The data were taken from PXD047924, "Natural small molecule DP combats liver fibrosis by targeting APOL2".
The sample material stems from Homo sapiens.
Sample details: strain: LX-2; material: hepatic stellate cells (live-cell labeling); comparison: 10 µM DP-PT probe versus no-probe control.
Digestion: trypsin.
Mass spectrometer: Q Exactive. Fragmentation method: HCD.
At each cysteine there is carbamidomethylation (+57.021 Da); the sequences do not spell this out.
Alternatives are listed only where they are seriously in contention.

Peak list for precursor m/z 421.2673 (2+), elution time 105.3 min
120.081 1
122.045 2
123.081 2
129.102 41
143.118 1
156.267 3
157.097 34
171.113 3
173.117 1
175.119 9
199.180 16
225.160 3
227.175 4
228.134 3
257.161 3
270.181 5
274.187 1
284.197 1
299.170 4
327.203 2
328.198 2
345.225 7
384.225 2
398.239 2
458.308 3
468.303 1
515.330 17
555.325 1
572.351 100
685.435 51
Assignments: 129.102 (a1); 143.118 (int(LG-CO)); 157.097 (b1); 171.113 (int(LG)); 175.119 (y1); 228.134 (int(LGG)); 257.161 (y2-NH3); 270.181 (b2); 274.187 (y2); 284.197 (int(LAV)); 299.170 (int(GGLA)); 327.203 (b3); 328.198 (y3-NH3); 345.225 (y3); 384.225 (b4); 458.308 (y4); 515.330 (y5); 555.325 (y6-NH3); 572.351 (y6); 685.435 (y7)
Likeliest peptide: (+43.01)-LLGGLAVR [90%]
PTMs: carbamylation on the N-terminus
Elemental formula: C37H68N12O10
Error: +2.3 ppm
Intensity explained: 89%
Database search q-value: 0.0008
Order not shown by the fragments: none